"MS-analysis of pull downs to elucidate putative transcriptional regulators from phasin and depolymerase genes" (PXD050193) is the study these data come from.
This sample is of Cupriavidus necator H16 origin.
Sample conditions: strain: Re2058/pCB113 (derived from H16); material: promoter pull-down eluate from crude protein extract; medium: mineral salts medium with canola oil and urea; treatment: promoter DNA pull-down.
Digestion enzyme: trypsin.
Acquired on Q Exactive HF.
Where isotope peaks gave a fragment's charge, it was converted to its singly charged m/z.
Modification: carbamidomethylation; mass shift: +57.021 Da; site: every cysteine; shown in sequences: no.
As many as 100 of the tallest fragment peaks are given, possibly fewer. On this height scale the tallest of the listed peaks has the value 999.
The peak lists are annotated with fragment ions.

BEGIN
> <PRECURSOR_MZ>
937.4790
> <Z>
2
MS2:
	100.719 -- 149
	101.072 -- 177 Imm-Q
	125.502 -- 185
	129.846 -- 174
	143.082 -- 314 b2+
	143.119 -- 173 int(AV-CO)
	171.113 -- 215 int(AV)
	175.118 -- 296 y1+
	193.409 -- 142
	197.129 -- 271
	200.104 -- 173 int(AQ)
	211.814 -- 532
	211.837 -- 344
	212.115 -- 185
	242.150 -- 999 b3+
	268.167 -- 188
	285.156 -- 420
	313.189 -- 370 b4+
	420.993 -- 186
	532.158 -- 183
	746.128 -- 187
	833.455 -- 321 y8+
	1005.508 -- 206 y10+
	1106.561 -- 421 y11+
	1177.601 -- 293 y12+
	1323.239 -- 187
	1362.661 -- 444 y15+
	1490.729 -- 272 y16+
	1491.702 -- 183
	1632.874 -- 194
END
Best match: AAVAAQGGAATGDAQAFGALR
Confidence: very strong, 99%
Chemical formula: C79H128N26O27
Precursor error: -0.4 ppm
Intensity explained: 56%
Bonds covered: 10 of 20
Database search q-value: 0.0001
Residues the ladder does not order: G7-A9, G12-D13, A14-L20